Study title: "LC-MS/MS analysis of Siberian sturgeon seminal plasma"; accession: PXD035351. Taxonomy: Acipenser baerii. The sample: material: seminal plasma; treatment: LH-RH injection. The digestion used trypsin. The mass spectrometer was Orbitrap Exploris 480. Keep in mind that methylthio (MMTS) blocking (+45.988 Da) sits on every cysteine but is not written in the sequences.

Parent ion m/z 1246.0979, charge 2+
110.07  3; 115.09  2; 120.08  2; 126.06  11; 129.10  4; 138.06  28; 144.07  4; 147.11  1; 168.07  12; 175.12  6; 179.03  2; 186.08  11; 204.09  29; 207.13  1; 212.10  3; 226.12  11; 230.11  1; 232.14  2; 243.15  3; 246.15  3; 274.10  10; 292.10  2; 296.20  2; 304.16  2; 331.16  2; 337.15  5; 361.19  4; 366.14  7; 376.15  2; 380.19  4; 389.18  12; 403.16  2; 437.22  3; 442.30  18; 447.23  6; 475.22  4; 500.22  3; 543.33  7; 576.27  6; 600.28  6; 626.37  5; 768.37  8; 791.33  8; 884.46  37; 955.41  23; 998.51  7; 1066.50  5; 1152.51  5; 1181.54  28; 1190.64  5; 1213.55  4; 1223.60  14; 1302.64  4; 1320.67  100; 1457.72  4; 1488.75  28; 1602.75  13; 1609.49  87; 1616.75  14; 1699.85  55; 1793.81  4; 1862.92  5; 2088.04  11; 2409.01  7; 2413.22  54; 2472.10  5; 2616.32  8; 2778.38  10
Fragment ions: 175.12 -> y1 +R | 232.14 -> y2 +G | 447.23 -> y4 +SQ | 884.46 -> y9 | 998.51 -> y10 +N | 1223.60 -> y12 +PQ | 1320.67 -> y13 +P | 1488.75 -> y15 +PA | 1699.85 -> y17 +PN | 1862.92 -> y18 +Y | 403.16 -> b3 +SWE | 500.22 -> b4 +P | 1302.64 -> y13-H2O | 380.19 -> int PNPA | 437.22 -> int PPQN
Candidate: SWEPEYPNPAPPQNPPSGVSQGR (probable, 90%)
Modified residues: none | Elemental formula: C110H159N31O36 | Error: +10.0 ppm | Matched intensity: 34% | Bonds covered: 12 of 22 | From protein: Acrosin-binding protein (EOD39_9631, A0A662YW49) | Location: 415-437